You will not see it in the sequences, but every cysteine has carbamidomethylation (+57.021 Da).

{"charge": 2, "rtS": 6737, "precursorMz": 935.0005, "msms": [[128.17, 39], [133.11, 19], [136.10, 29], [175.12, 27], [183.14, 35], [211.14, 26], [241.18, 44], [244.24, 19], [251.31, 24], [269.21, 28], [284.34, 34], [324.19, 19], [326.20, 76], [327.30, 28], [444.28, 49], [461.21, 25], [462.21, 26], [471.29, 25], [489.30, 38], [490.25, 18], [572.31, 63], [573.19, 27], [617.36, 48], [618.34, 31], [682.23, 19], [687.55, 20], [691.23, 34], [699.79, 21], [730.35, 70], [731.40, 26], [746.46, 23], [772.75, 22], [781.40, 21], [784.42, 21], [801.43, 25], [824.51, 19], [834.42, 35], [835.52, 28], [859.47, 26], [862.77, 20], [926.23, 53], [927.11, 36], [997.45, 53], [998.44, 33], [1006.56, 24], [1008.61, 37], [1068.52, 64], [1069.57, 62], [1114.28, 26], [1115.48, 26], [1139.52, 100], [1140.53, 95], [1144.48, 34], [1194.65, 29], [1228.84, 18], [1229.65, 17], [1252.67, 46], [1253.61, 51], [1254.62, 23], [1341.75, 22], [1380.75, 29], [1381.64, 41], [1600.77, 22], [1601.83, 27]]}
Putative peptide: [Acetyl]-LLGYQLAAYFDKPTAR
Chance of being right: 0.85
Modified residues: acetylation on the N-terminus; Molecular formula: C88H133N21O24; Intensity explained: 52%; Bonds covered: 12 of 15
Fragment assignments:
y1: 175.12
y4: 444.28
y5: 572.31
y6: 687.55
y7: 834.42
y8: 997.45
y9: 1068.52
y10: 1139.52
y11: 1252.67
y12: 1380.75
y12(2+): 691.23
y14: 1600.77
b2: 269.21
b3: 326.20
b4: 489.30
b5: 617.36
b6: 730.35
b7: 801.43
b4-H2O: 471.29
b7-NH3: 784.42
a1: 128.17
a2: 241.18
a4: 461.21
precursor-H2O(2+): 926.23
imm. Y: 136.10
y5 M+1: 573.19
b6 M+1: 731.40
y8 M+1: 998.44

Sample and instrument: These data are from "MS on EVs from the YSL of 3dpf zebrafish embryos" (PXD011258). The sample is from Danio rerio. Conditions of this sample: material: extracellular vesicles. For digestion, trypsin was used. MS instrument: LTQ Orbitrap | fragmentation: HCD. Low-resolution MS/MS; allow 0.5 m/z on fragment masses.